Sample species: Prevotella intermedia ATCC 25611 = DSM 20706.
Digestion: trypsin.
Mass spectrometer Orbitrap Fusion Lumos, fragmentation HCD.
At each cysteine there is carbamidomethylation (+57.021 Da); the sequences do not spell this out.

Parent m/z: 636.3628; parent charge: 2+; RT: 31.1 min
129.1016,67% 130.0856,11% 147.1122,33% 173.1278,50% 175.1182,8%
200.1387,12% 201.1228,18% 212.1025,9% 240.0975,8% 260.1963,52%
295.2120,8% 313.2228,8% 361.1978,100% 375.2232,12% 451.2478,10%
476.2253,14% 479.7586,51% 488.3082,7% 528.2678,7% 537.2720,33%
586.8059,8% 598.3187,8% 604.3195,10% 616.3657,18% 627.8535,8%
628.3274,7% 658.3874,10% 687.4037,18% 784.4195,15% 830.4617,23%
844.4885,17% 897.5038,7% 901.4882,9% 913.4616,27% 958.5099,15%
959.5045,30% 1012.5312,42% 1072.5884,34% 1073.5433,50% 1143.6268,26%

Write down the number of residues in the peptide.
Residue count: 12.

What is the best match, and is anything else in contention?
KAIEE(me)AGAIDLK (prob. 0.90)

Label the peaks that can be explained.
129.1016  y1-H2O
130.0856  y1-NH3
147.1122  y1
200.1387  b2
260.1963  y2
295.2120  b3-H2O
313.2228  b3
375.2232  y3
488.3082  y4
616.3657  y6
627.8535  prec-NH3²⁺
687.4037  y7
784.4195  b8
830.4617  y8
897.5038  b9
959.5045  y9
1012.5312  b10
1072.5884  y10
1143.6268  y11

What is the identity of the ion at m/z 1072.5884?
m/z 1072.5884 = y10; the last 10 residues (IEEAGAIDLK), charge 1+.

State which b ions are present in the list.
b2, b3, b8, b9 and b10.

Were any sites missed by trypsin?
After K1; 1 in total.